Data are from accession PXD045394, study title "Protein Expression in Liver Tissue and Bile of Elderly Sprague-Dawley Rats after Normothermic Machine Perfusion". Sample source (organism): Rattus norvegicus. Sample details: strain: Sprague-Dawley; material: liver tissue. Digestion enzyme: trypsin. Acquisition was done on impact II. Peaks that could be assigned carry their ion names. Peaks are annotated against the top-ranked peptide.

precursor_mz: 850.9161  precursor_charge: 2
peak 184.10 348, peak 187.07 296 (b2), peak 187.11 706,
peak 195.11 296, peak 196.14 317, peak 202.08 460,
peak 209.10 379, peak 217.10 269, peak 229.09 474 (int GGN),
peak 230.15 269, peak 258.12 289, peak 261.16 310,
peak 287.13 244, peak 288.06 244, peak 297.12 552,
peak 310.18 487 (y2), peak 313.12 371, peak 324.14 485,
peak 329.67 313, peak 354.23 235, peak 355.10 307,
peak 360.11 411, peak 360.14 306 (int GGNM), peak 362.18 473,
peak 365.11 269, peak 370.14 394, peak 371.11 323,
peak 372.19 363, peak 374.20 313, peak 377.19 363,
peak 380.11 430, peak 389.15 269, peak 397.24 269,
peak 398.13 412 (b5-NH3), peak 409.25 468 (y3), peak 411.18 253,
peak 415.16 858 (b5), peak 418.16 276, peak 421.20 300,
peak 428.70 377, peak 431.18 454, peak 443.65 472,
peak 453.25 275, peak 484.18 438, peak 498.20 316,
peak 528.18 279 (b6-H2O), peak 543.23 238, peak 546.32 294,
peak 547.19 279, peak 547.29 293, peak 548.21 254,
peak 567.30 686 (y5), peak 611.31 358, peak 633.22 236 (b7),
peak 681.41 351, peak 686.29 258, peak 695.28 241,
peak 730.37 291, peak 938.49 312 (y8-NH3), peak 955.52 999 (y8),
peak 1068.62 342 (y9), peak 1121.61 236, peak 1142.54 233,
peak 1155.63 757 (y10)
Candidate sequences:
1. DAGGNMSIQFLGTVYK (99%)
Modifications: none
Calculated mass: 1699.8240 Da
Precursor mass error: -3.7 ppm
Share of listed intensity explained: 29%
Bond coverage: 8 of 15
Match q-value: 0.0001
Protein match: Propionyl-CoA carboxylase alpha chain, mitochondrial (Pcca, P14882)
Protein's organism: Rattus norvegicus
Neutral mass: 1699.818 Da